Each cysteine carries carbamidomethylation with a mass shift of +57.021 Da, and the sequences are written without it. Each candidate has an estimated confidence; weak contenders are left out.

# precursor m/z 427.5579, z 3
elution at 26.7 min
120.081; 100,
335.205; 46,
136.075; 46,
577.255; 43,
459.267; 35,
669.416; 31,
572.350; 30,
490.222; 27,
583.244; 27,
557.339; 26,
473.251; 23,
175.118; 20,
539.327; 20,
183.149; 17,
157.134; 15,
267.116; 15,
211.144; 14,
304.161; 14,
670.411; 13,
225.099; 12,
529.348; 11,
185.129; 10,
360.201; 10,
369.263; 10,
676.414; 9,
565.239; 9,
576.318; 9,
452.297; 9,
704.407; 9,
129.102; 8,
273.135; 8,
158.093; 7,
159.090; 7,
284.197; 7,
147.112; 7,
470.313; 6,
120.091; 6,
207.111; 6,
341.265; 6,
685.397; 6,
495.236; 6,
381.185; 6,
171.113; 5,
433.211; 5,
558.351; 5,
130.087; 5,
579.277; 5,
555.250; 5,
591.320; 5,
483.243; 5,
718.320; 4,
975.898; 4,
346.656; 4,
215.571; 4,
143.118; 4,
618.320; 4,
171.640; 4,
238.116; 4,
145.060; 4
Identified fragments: 175.12 y1 +R, 304.16 y2 +E, 490.22 y4 +GE, 577.26 y5 +S, 369.26 b3 +RLV, 470.31 b4 +T, 557.34 b5 +S, 704.41 b6 +F, 158.09 y1-NH3, 452.30 b4-H2O, 539.33 b5-H2O, 341.27 a3, 529.35 a5, 676.41 a6, 120.08 immonium F
Putative peptide: RLVTSFSGEER
Match confidence: 0.99
Competing matches: nothing close
Formula: C54H89N17O19
Calculated mass: 1279.6521 Da
Precursor mass error: -0.2 ppm
Cleavages seen: 7 of 10
Protein match: DotB (dotB, Q5ZS43)
Protein positions: 280-290
Organism: Legionella pneumophila
Neutral mass: 1279.652 Da
Stretches of unproven order: R1-V3, G8-E9

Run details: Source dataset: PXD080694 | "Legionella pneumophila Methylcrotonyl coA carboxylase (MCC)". Species in the dataset: Legionella pneumophila subsp. pneumophila and Legionella pneumophila subsp. pneumophila str. Philadelphia 1. Conditions of this sample: strain: Philadelphia 1 (ATCC 33152); extract: StrepXT affinity purification, SDS-PAGE gel band. Protein digestion was performed with trypsin. MS instrument: Orbitrap Exploris 240.